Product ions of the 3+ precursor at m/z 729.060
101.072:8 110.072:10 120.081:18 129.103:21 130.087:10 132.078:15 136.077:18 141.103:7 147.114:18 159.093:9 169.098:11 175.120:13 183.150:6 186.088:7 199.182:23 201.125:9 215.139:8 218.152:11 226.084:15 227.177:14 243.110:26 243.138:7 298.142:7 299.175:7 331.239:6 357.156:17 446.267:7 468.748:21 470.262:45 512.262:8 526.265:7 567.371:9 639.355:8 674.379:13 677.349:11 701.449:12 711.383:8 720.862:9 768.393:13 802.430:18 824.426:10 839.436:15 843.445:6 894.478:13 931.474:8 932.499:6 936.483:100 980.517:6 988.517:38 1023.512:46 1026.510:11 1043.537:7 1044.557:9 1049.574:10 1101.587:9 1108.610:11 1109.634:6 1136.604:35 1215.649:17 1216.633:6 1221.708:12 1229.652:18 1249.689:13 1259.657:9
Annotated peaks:
175.120 → y1 +R
526.265 → y4 +YST
639.355 → y5 +L
768.393 → y6 +E
839.436 → y7 +A
936.483 → y8 +P
468.748 → y8^2
1049.574 → y9 +I
201.125 → b2 +LS
567.371 → b5 +RPL
894.478 → b8 +PDD
1023.512 → b9 +E
512.262 → b9^2
1136.604 → b10 +I
1249.689 → b11 +I
1108.610 → a10
298.142 → int. PAE
136.077 → immonium Y
Best hit: LSRPLPDDEIIPAELYSTR
Assignment confidence: 99%
Modifications: none | Elemental formula: C97H157N25O32 | Intensity explained: 38% | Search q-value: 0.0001 | From protein: ATP-dependent DNA helicase PIF1 (PIF1, P07271) | Position in protein: 447-465 | Taxon: Saccharomyces cerevisiae
Probable co-eluting peptide: NQNLWQEVDLAK, charge 2, m/z 729.38; its peaks: y1 147.114, y2 218.152, b2 243.110, y3 331.239, b3 357.156, y4 446.267, y6 674.379, y8 988.517, y10 1215.649

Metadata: In terms of species, the sample is from Saccharomyces cerevisiae. Experimental condition: material: mitochondria; genotype: fmp40 deletion; method: Orbitrap Exploris 480, DDA positive mode. Proteolysis: trypsin. Which fragmentation method? HCD.